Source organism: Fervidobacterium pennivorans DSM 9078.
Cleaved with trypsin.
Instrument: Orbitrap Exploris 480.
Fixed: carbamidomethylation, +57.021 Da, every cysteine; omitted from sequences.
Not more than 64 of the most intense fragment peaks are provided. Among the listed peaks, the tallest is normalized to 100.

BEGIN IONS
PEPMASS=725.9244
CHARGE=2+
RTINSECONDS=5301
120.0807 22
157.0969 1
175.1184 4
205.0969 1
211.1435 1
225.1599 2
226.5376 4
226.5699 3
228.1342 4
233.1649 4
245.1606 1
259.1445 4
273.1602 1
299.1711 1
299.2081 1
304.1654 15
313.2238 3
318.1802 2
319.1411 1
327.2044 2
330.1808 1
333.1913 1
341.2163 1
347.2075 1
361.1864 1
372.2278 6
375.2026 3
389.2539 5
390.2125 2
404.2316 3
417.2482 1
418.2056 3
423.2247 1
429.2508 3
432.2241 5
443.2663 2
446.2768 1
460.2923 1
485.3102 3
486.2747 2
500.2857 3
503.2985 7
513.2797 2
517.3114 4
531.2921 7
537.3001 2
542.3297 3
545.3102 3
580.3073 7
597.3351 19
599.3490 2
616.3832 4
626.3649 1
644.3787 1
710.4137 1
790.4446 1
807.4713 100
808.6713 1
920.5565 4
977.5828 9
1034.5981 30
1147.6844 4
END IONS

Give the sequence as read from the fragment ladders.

A precursor at m/z 725.9244 with charge 2+ means a neutral mass of 1449.834 Da.

y ions: C-terminus first, starting mass water plus a proton (19.018):
y1 175.1184: +156.1006 = R
y 500.2857: +325.1673 = residues left unassigned
y 597.3351: +97.0494 = P
y 710.4137: +113.0786 = L/I
y 807.4713: +97.0576 = P
y 920.5565: +113.0852 = L/I
y 977.5828: +57.0263 = G
y 1034.5981: +57.0153 = G
What remains between the final y ion and the whole peptide (MH+)? 416.24 = residues left unassigned

b series, read from the N-terminus, beginning at a proton (1.007):
b 157.0969: +156.0896 = tentatively R, or G + V, order unknown
b 304.1654: +147.0685 = F
b 417.2482: +113.0828 = L/I
b 531.2921: +114.0439 = possibly N, or G + G
b 644.3787: +113.0866 = L/I
b 1147.6844: +503.3057 = residues left unassigned
Remainder from the last b ion to MH+ minus water: 285.15 = tentatively E + R, or V + W, order unknown

Across the two ladders, b 1147.6844 to the complement of y 500.2857: 196.12 = tentatively P + V, order unknown
Across the two ladders, b 1147.6844 to the complement of y 175.1184: 129.05 = E

So far the sequence reads [156.0896]FLGGLPLP[196.12]ER, with masses in place of the unread parts. L is written for L/I.

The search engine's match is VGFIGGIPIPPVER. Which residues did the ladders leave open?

The gap of 156.0896 is VG, calculated 156.090.
The gap of 196.12 is PV, calculated 196.121.
Calculated mass 1449.834 Da; observed 1449.834 Da.

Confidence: firm
Ions assigned:
- 120.0807: F immonium
- 157.0969: b2
- 175.1184: y1
- 205.0969: internal GF
- 211.1435: internal IP
- 228.1342: internal IGG
- 304.1654: b3
- 318.1802: internal GFI
- 341.2163: internal IGGI
- 375.2026: internal GFIG
- 389.2539: a4
- 417.2482: b4
- 423.2247: internal PPVE
- 500.2857: y4
- 503.2985: a6
- 513.2797: b6-H2O
- 531.2921: b6
- 580.3073: y5-NH3
- 597.3351: y5
- 616.3832: a7
- 626.3649: b7-H2O
- 644.3787: b7
- 710.4137: y6
- 790.4446: y7-NH3
- 807.4713: y7
- 920.5565: y8
- 977.5828: y9
- 1034.5981: y10
- 1147.6844: b12